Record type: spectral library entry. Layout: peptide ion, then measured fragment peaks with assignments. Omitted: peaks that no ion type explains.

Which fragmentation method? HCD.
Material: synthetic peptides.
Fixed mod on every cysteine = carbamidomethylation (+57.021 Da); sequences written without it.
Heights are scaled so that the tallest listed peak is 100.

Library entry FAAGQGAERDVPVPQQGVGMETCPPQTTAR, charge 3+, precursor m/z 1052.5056
226.119 3 int. PQ
354.178 6 int. PQQ
385.711 10 y7++
448.252 3 y4
510.268 7 int. PQQGV
600.294 4 b12++
649.831 6 b13++
752.849 3 y14++
762.387 3 b15++
770.416 37 y7
816.878 5 y15++
826.414 7 b16++
854.925 7 b17++
904.459 14 b18++
920.426 4 y17-H2O++
920.921 7 y17-NH3++
929.434 100 y17++
932.971 5 b19++
998.487 6 b20++
1003.456 3 b10
1027.494 24 y19++
1031.495 11 y9
1046.502 6 prec-H2O+++
1063.013 4 b21++
1063.512 5 b21++ isotope
1102.529 29 b11
1113.529 5 b22++
1160.536 10 y10
1185.045 4 b23-NH3++
1193.561 8 b23++
1291.576 4 y11
1298.651 63 b13
1348.599 19 y12
1504.698 5 y14
Match confidence: high, 99%